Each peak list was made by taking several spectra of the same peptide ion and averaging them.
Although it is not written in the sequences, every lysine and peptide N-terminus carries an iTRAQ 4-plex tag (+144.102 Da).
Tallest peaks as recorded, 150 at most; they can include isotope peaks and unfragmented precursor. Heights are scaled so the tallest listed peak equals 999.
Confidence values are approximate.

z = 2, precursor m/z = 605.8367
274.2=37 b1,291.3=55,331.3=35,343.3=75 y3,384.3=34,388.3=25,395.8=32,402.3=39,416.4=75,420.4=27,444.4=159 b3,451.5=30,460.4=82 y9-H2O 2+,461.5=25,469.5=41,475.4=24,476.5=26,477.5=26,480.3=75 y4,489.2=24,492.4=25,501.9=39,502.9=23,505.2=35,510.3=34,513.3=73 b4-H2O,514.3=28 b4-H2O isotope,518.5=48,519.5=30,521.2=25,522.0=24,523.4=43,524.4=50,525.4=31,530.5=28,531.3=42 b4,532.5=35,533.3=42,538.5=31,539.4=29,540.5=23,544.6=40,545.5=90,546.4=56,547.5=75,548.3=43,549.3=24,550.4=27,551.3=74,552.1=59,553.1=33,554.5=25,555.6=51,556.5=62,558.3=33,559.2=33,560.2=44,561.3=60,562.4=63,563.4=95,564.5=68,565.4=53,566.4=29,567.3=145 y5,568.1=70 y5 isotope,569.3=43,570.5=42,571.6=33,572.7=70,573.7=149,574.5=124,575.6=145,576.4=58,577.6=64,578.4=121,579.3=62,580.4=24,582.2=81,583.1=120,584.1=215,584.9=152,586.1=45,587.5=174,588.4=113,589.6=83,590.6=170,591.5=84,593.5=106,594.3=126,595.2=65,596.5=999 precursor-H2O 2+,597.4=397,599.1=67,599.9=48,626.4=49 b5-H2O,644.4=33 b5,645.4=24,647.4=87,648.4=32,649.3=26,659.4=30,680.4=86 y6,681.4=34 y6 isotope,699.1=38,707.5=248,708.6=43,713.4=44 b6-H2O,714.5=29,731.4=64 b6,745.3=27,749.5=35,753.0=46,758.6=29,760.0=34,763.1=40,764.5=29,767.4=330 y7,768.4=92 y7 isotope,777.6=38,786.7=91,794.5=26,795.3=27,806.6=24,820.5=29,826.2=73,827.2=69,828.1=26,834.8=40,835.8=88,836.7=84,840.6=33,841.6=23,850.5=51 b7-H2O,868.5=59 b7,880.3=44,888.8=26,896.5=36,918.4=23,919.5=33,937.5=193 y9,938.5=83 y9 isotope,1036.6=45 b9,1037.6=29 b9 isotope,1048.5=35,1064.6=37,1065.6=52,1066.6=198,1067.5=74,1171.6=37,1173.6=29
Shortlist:
* EGISISHPAR	99%
Modifications: only the fixed ones
Chemical formula: C49[13C]3H87N16[15N]O16
Calculated monoisotopic mass: 1209.6588 Da
Share of listed intensity explained: 29%
Cleavages seen: 7 of 9

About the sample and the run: Taxonomy: Arabidopsis thaliana. Note that fragmentation was by CID. Fragment masses are of low resolution, good to about 0.5 m/z.